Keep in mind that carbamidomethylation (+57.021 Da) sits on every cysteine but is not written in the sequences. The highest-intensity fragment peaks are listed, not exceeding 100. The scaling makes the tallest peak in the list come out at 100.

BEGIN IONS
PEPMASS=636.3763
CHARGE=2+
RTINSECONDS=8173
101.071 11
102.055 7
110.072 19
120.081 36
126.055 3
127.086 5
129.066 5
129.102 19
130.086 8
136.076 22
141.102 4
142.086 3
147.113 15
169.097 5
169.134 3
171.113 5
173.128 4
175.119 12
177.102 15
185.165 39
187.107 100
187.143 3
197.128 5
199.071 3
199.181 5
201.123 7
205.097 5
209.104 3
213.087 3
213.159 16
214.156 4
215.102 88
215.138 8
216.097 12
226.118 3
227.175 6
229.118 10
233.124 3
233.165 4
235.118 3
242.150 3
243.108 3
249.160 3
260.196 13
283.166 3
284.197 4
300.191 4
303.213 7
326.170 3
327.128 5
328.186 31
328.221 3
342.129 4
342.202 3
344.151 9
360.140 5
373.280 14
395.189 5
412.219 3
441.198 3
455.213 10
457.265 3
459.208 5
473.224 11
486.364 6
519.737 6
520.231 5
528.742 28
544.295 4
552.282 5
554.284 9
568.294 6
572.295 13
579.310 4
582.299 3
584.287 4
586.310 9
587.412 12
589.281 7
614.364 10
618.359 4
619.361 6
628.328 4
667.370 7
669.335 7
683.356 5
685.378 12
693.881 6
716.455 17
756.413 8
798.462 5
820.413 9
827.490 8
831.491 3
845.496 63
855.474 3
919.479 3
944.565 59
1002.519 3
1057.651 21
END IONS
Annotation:
ion	m/z
y1 +K	147.113
y2 +L	260.196
y3 +I	373.280
y4 +L	486.364
y5 +T	587.412
y6 +E	716.455
y7 +E	845.496
y8 +V	944.565
y9 +I	1057.651
b2 +DV	215.102
b3 +I	328.186
y1-H2O	129.102
y1-NH3	130.086
y7-H2O	827.490
a2	187.107
a3	300.191
int. VI-CO	185.165
int. TL-CO	187.143
int. TL-H2O	197.128
int. LI-CO	199.181
int. VE-CO	201.123
int. VI	213.159
int. TL	215.138
int. LI	227.175
int. VE	229.118
int. TLI	328.221
int. EET-H2O	342.129
int. IVE	342.202
int. EET	360.140
int. ETLI	457.265
int. VEET	459.208
int. EETL	473.224
immonium E	102.055
Assignment: DVIVEETLILK
Est. probability: 99%
Modified residues: none
Precursor error: -0.3 ppm
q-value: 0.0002
Stretches of unproven order: D1-V2

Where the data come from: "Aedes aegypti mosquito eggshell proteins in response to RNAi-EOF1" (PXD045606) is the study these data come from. Biological source: Aedes aegypti aegypti. Conditions of this sample: material: eggshell from mature ovarian follicles; extract: 6 M guanidine hydrochloride extraction, gel band; time: 4 days after blood meal. For digestion, trypsin was used. Measurements were performed with Q Exactive Plus as the instrument.